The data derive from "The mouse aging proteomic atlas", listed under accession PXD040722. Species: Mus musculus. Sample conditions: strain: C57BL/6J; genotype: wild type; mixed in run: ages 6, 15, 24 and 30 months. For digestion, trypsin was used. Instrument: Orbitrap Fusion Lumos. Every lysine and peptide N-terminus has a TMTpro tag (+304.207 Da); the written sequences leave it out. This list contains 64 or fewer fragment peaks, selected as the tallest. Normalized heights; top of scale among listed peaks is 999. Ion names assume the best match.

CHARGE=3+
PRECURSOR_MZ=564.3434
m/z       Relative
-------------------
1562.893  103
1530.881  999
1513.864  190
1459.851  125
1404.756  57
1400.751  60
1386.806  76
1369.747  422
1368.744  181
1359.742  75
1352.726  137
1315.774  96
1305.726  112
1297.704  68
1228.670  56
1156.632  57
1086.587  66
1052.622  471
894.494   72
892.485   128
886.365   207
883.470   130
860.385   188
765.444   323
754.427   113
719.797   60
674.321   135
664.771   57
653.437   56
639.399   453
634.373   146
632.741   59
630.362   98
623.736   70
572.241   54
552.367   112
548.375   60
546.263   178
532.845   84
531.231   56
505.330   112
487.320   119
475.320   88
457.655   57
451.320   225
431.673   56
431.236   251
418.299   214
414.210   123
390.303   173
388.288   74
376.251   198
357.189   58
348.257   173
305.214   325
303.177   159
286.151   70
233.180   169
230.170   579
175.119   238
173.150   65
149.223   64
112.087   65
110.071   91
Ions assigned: 1052.622 b4, 639.399 y3, 305.214 cleaved tag, 451.320 y1, 376.251 b1, 348.257 a1, 883.470 y5, 754.427 y4, 552.367 y2, 1315.774 y6
Likeliest peptide: AKEDSTK, 99%
Formula: C55[13C]21H130N12[15N]6O23 | Mass error: +0.1 ppm | Explained intensity: 23% | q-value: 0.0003 | Taxon: Mus musculus | Residues whose order the peaks leave open: none